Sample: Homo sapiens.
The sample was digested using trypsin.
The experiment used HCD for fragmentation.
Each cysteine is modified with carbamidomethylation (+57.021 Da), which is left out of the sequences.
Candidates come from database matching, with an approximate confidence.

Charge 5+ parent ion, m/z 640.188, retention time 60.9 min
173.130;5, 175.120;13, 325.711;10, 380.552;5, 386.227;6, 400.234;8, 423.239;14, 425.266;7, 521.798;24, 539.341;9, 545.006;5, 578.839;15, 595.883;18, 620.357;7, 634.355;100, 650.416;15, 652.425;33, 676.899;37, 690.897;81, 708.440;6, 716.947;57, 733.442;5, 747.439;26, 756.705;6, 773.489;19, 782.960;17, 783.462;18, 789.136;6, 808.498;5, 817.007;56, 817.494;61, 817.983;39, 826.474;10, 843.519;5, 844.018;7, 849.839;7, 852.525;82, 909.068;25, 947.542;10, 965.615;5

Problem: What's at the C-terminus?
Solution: It is arginine (R).

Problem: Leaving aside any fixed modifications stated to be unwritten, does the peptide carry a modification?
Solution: No.

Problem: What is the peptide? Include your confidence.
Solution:
* KRDERPLFPQILASIELLARSLPKIHR	99%

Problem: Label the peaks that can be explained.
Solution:
- y1, 175.120
- y5++, 325.711
- b9+++, 380.552
- b3, 400.234
- b10+++, 423.239
- y3, 425.266
- b8++, 521.798
- y9++, 539.341
- y14+++, 545.006
- y10++, 595.883
- b10++, 634.355
- y5, 650.416
- y11++, 652.425
- b11++, 690.897
- y12-NH3++, 708.440
- y12++, 716.947
- b12++, 747.439
- y13++, 773.489
- b13++, 782.960
- b13++ isotope, 783.462
- y14-NH3++, 808.498
- y14++, 817.007
- b14++, 826.474
- y15-H2O++, 843.519
- y15-NH3++, 844.018
- b22+++, 849.839
- y15++, 852.525
- y16++, 909.068
- b16++, 947.542
- y17++, 965.615

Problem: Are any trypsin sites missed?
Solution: Yes, 4; the enzyme did not cut after K1, R2, R20 and K24.

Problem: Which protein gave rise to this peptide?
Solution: Serine/threonine-protein kinase B-raf (BRAF, P15056), residues 700 to 726.

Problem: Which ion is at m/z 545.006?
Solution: m/z 545.006 represents y14+++, namely the last 14 residues (SIELLARSLPKIHR), charge 3+.

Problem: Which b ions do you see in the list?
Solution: b3, b8, b9, b10, b11, b12, b13, b14, b16 and b22.